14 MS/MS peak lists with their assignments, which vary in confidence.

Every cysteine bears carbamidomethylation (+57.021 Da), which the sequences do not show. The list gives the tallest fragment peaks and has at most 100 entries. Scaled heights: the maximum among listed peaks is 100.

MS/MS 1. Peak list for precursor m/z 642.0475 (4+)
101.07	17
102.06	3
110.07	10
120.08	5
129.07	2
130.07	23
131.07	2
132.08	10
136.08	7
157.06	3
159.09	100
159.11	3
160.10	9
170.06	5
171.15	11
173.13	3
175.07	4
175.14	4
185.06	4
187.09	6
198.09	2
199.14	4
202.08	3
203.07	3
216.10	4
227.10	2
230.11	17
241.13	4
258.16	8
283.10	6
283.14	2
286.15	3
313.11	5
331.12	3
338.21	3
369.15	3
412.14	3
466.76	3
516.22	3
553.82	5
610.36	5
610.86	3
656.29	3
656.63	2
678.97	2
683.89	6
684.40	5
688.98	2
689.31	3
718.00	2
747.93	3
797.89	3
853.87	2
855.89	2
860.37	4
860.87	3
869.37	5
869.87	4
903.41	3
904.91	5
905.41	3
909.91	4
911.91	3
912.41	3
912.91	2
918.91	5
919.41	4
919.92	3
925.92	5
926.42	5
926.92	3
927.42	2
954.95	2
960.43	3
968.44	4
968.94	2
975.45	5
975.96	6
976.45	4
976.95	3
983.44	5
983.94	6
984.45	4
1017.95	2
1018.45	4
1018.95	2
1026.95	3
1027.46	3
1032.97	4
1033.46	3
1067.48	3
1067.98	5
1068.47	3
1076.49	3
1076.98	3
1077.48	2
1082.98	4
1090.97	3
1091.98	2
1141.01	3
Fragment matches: no assignments
Assignment: no reliable match

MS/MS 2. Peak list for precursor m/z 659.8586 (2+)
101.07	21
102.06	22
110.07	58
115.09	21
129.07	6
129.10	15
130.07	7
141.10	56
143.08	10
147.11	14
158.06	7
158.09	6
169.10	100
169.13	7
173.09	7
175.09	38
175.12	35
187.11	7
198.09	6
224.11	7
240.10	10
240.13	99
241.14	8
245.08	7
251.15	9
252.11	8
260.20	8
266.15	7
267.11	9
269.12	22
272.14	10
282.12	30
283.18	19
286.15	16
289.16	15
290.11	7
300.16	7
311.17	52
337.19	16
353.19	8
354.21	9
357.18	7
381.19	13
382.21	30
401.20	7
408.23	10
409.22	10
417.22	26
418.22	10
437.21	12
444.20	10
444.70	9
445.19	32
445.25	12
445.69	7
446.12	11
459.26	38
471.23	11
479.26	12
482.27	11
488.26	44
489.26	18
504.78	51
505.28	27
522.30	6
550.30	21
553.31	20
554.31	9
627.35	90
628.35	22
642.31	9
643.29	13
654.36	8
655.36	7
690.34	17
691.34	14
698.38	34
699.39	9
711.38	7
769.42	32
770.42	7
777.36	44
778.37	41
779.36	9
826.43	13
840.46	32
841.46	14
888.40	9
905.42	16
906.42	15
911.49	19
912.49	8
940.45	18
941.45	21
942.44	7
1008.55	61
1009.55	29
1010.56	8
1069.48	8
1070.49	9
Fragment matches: no assignments
Assignment: no reliable match

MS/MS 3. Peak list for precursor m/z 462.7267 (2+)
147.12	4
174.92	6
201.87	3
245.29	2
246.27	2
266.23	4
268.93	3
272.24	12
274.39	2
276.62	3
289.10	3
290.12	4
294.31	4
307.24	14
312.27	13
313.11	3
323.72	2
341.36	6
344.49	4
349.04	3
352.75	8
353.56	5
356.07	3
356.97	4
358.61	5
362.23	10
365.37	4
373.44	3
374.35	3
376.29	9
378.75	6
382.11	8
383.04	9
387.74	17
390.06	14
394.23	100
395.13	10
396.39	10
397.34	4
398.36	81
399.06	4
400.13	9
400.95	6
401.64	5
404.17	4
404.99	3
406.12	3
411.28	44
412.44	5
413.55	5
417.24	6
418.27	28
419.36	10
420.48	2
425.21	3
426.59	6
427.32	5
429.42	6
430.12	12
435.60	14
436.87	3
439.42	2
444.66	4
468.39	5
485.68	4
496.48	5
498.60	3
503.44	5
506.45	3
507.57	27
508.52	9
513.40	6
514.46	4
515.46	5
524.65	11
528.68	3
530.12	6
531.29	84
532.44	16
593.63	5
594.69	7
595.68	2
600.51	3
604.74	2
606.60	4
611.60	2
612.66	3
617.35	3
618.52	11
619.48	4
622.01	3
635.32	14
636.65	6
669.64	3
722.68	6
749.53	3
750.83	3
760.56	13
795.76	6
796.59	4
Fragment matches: 272.24 y2-17; 289.10 y2; 376.29 b3-17; 398.36 y6^2; 417.24 y3; 531.29 y4; 532.44 y4 iso1; 617.35 b5-18; 635.32 b5
Assignment: KS(+79.97)PNKNR via the M+1 peak
P(correct): 0.90
Molecular formula: C34H63N14O14P

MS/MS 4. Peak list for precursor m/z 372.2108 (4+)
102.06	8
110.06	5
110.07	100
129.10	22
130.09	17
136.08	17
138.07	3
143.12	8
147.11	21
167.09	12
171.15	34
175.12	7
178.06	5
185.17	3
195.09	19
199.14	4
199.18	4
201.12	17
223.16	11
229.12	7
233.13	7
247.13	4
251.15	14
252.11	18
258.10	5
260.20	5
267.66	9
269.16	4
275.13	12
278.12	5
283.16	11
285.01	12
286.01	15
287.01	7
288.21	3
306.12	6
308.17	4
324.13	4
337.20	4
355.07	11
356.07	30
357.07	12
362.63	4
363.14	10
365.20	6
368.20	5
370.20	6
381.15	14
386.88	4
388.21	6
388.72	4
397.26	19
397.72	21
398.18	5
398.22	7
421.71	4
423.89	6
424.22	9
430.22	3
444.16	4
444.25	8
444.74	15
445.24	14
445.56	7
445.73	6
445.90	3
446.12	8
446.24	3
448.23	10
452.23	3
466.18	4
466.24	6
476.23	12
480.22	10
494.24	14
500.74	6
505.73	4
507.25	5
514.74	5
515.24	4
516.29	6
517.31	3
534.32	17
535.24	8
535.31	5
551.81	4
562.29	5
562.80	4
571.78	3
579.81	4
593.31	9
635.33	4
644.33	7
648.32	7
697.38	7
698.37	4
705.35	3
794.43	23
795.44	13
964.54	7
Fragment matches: no assignments
Assignment: no confident match

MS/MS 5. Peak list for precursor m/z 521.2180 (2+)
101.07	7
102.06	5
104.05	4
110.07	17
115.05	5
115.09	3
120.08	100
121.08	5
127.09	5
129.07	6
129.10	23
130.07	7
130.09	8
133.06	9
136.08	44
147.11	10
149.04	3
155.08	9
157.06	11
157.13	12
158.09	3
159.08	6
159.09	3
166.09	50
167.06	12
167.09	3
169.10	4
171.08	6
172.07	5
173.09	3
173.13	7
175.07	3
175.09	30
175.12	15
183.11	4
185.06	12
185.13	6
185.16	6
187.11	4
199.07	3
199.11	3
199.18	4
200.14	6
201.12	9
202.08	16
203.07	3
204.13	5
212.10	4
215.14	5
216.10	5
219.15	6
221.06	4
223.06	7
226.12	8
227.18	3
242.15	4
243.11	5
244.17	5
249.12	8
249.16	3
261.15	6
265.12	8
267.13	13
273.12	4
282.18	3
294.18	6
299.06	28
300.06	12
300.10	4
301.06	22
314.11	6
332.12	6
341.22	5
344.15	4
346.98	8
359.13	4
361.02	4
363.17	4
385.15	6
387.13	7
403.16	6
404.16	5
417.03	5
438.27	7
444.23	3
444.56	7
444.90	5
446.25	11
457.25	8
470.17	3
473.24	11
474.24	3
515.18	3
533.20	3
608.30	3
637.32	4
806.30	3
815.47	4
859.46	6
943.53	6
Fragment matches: 120.08 imm. F; 129.10 y1-18; 147.11 y1; 301.06 a2; 314.11 y2; 344.15 y3-98; 387.13 b3-98; 457.25 a3; 859.46 y6
Assignment: T(+79.97)FRNKS(+79.97)K via the M+1 peak
P(correct): 0.95
Molecular formula: C38H67N13O17P2

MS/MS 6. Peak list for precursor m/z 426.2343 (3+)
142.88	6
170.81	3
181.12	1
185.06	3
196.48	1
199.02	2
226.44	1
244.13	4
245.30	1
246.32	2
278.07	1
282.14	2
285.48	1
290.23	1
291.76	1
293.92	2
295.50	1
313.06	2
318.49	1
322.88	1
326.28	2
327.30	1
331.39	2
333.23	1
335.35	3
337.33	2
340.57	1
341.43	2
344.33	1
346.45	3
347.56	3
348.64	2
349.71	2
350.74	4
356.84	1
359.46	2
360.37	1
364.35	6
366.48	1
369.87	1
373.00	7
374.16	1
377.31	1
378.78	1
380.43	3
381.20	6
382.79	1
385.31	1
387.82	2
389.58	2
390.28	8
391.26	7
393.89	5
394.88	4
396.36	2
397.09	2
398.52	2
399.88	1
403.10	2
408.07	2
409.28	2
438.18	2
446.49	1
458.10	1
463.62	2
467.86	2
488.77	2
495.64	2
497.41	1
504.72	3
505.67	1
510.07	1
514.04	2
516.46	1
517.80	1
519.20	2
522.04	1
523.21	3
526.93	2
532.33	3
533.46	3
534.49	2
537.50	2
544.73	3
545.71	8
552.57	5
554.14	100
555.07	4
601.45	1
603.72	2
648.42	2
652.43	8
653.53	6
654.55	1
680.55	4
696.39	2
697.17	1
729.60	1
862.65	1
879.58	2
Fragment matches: no assignments
Assignment: no reliable match

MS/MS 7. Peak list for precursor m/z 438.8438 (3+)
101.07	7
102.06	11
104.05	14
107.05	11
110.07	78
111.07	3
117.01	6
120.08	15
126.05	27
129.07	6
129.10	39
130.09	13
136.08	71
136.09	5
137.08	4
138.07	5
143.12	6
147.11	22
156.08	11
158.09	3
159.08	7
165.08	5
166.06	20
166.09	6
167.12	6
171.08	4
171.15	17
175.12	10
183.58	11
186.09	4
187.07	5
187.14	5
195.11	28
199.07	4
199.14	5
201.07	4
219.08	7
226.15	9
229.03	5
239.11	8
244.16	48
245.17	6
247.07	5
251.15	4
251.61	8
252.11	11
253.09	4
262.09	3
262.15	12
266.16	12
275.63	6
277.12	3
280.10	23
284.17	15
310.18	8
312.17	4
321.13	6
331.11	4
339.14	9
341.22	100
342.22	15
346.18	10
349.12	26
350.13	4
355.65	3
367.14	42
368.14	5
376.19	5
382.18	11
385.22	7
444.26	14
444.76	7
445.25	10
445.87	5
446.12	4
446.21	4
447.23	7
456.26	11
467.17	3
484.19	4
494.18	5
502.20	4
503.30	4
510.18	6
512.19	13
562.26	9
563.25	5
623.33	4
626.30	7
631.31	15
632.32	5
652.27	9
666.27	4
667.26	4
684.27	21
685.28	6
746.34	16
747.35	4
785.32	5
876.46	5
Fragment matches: no assignments
Assignment: no confident match

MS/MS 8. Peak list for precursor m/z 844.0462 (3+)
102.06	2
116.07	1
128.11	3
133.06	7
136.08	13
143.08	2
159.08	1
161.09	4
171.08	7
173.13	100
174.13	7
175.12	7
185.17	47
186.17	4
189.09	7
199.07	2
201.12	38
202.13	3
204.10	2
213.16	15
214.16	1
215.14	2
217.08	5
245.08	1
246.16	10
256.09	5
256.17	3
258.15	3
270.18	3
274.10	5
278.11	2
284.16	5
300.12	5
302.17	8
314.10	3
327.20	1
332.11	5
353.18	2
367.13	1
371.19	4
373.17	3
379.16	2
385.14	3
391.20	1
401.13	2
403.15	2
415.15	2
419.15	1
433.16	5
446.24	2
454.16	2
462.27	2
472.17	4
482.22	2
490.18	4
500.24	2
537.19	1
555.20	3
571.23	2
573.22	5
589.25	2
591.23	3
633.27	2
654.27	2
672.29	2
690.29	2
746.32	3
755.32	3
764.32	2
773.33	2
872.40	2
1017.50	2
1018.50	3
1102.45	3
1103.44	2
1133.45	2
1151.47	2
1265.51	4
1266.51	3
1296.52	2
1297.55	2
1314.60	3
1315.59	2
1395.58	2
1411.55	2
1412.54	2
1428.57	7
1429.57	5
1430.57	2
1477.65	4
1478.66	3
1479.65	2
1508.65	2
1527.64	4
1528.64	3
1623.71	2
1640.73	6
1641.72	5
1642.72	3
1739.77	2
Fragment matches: no assignments
Assignment: not identified

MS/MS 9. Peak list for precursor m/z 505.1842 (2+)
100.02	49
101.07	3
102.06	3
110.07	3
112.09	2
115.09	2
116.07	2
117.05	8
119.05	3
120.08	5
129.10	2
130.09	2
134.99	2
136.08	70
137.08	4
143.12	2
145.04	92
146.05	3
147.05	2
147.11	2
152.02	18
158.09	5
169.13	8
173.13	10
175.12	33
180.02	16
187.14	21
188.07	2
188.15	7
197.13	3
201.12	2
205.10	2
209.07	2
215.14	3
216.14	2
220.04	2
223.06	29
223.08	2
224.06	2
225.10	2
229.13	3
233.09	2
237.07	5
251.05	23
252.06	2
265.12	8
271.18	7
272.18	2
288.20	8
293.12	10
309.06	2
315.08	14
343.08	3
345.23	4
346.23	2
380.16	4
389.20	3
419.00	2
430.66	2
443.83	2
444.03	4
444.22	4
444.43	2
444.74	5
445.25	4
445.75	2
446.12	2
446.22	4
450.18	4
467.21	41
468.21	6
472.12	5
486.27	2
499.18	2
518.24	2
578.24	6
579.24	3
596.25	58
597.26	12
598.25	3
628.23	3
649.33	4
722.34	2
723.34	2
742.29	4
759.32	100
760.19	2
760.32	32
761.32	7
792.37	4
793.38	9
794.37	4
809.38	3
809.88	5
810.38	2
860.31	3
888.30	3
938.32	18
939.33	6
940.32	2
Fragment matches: no assignments
Assignment: not identified

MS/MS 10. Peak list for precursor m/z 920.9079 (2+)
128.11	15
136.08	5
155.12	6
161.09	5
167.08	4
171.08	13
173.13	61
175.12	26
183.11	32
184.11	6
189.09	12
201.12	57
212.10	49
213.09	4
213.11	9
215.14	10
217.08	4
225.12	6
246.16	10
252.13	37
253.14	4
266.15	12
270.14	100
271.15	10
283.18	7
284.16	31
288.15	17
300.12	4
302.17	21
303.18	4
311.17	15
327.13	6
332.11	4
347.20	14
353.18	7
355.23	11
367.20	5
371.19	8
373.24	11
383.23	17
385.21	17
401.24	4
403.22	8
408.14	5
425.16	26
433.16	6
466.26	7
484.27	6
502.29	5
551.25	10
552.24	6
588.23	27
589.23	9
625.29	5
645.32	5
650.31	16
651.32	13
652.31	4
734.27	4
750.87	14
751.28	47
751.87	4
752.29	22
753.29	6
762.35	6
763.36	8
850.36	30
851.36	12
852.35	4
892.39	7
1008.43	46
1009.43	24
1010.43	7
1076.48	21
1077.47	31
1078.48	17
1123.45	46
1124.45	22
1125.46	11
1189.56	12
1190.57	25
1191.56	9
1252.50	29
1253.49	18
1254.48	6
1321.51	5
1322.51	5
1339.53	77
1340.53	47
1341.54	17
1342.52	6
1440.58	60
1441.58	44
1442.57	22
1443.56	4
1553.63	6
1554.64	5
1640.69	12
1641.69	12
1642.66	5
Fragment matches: no assignments
Assignment: unidentified

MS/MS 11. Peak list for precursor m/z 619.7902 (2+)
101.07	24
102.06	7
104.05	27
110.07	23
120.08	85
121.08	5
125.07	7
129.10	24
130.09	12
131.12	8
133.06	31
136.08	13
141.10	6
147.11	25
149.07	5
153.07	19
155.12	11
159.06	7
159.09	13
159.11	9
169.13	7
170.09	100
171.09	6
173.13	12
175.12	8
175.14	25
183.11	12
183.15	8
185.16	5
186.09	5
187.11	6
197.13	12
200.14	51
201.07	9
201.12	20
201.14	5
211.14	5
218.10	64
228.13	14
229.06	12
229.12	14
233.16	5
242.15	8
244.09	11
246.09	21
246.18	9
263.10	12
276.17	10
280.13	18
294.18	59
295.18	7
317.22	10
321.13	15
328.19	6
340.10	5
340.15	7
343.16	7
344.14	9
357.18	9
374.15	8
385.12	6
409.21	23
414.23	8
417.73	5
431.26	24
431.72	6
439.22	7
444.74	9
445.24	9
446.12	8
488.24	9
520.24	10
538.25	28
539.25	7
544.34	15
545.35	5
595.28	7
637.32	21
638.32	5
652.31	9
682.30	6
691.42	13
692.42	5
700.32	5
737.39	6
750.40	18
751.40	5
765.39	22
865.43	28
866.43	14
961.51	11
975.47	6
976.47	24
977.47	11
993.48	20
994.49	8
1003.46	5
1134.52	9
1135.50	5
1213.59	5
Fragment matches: 104.05 imm. M; 120.08 imm. F; 129.10 y1-18; 147.11 y1; 242.15 y2-18; 374.15 y3-17; 538.25 y4; 539.25 y4 iso1; 637.32 y5; 638.32 y5 iso1; 682.30 b5-18; 700.32 b5; 750.40 y6; 751.40 y6 iso1; 865.43 y7; 866.43 y7 iso1; 976.47 y8-18; 994.49 y8
Assignment: Y(+79.97)Q(+0.98)DLVFMLK via the M+1 peak
P(correct): 0.55
Close rivals: Y(+79.97)QDLVFMLK via the M+2 peak (0.30)
The 1 Da shift has two readings: isotope or deamidation.

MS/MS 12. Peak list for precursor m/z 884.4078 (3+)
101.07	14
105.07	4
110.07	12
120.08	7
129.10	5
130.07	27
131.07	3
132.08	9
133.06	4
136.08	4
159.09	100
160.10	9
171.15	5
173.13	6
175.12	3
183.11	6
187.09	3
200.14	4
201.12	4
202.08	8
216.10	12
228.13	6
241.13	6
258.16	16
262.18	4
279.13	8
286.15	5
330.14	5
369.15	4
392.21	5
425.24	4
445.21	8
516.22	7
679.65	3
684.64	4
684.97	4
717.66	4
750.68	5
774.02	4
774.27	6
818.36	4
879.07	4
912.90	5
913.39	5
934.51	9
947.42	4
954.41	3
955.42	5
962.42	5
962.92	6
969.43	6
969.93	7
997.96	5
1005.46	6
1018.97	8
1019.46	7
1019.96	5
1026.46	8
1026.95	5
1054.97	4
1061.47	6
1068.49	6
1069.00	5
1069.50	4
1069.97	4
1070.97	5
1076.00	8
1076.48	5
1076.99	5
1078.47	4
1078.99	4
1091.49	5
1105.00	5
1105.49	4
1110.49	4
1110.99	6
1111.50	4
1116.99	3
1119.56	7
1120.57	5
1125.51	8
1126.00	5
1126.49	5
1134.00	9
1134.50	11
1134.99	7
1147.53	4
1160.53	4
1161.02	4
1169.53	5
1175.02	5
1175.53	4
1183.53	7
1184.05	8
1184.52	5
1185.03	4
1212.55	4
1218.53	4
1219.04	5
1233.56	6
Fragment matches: no assignments
Assignment: no peptide assigned

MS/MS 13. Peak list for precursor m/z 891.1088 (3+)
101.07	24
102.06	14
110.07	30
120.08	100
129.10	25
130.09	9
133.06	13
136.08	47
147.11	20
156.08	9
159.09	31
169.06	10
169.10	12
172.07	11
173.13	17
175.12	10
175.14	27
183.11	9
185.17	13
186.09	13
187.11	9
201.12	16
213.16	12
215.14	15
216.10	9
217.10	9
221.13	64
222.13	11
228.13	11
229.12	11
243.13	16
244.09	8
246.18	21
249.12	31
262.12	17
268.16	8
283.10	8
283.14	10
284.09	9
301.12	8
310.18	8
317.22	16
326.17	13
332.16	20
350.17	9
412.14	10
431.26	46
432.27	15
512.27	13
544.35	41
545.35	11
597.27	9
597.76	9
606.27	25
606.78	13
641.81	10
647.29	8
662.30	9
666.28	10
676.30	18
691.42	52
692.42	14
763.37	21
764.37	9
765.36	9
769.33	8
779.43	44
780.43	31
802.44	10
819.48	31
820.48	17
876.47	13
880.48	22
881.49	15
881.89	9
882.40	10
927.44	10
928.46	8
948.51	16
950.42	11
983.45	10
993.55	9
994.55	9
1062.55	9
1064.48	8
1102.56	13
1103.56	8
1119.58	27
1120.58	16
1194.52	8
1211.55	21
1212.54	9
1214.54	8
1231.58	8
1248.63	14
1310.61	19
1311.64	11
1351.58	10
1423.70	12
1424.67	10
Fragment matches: no assignments
Assignment: no reliable match

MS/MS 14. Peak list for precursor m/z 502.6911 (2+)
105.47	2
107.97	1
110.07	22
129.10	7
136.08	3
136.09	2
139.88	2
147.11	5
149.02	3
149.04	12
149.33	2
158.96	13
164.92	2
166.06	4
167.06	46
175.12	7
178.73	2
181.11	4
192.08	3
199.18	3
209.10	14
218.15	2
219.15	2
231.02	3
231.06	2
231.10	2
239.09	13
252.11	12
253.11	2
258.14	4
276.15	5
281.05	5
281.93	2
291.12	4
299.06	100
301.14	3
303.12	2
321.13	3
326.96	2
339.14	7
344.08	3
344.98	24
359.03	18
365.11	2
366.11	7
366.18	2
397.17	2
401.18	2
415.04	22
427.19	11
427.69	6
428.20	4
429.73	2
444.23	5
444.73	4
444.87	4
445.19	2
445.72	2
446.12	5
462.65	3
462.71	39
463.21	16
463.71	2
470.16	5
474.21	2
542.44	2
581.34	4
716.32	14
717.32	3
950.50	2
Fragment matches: no assignments
Assignment: none found

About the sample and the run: Organism(s): Oryza sativa. Acquisition instrument: LTQ Orbitrap Velos. The fragment scans are low resolution (about ±0.5 m/z).